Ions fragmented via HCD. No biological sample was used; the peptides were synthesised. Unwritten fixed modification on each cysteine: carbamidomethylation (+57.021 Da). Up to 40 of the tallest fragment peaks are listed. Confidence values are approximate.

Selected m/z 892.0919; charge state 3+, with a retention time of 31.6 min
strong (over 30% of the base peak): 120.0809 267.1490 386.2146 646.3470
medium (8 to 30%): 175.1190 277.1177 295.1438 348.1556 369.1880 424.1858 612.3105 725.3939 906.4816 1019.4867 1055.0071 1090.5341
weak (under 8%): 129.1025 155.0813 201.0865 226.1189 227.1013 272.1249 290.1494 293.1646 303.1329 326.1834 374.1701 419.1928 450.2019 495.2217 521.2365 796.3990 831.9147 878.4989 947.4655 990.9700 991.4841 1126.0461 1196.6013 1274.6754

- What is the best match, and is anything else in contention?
  FFEAAAGSGSSAGAGDGAGPQRLPEPGGR 99%

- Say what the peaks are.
  F immonium = 120.0809 | int. GP = 155.0813 | y1 = 175.1190 | int. EA = 201.0865 | int. PQ = 226.1189 | int. PE = 227.1013 | a2 = 267.1490 | int. EAA = 272.1249 | int. FE = 277.1177 | b2 = 295.1438 | int. FEA = 348.1556 | y4-NH3 = 369.1880 | y4 = 386.2146 | int. FEAA = 419.1928 | b3 = 424.1858 | b4 = 495.2217 | y6 = 612.3105 | y13 2+ = 646.3470 | y7 = 725.3939 | y17 2+ = 796.3990 | y18 2+ = 831.9147 | y21 2+ = 947.4655 | y22 2+ = 990.9700 | y23 2+ = 1019.4867 | y24 2+ = 1055.0071 | y25 2+ = 1090.5341 | y26 2+ = 1126.0461

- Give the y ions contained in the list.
  y1, y4, y6, y7, y13, y17, y18, y21, y22, y23, y24, y25 and y26.

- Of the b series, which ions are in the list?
  b2, b3 and b4.

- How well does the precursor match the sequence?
  Theoretical m/z = 892.0917, thus error = +0.3 ppm.

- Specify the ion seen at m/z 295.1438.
  Ion: b2. m/z: 295.1438. Corresponds to the first 2 residues (FF), charge 1+.